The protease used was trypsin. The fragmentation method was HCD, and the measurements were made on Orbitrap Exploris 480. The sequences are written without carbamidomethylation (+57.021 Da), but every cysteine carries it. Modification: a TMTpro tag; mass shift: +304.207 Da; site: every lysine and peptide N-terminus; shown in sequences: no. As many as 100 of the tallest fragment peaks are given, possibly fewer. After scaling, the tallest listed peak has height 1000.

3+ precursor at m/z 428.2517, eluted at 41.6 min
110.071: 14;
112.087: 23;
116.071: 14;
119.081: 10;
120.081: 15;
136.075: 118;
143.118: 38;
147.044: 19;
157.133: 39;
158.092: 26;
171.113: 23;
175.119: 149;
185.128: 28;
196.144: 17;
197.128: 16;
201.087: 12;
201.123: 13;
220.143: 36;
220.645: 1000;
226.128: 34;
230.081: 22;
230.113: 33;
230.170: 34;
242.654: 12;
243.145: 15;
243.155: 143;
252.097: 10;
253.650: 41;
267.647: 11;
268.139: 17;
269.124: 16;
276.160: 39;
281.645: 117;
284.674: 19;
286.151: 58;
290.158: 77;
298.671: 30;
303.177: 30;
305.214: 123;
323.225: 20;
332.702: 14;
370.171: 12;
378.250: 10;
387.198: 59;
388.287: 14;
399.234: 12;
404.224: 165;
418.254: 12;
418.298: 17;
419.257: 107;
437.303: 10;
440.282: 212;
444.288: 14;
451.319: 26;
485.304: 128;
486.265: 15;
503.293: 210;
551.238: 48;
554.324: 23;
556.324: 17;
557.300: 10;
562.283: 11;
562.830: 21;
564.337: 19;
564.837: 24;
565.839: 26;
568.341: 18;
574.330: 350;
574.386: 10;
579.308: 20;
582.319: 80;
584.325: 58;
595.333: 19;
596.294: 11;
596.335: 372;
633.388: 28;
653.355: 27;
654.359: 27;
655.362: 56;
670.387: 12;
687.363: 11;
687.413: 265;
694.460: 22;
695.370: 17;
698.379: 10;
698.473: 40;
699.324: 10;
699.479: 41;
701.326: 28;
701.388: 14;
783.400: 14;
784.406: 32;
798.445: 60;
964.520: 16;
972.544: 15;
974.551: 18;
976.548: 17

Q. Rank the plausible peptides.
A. YQLAVTQR (99%)

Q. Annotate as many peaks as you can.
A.
imm. R-NH3: 112.087
imm. Y: 136.075
AV-CO internal: 143.118
LA-CO internal: 157.133
y1-NH3: 158.092
AV internal: 171.113
y1: 175.119
LA internal: 185.128
VT internal: 201.123
TQ internal: 230.113
y4-H2O++: 243.145
y2-NH3: 286.151
y2: 303.177
cleaved tag: 305.214
y3-NH3: 387.198
y7-H2O++: 399.234
y3: 404.224
a1: 440.282
y4-NH3: 486.265
y4: 503.293
y5-H2O: 556.324
y5-NH3: 557.300
a2: 568.341
y5: 574.330
b2-NH3: 579.308
b2: 596.335
y6-NH3: 670.387
y6: 687.413
y7-NH3: 798.445

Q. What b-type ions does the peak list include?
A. b2.

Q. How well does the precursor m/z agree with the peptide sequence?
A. The expected m/z is 428.2528, making the error -2.6 ppm.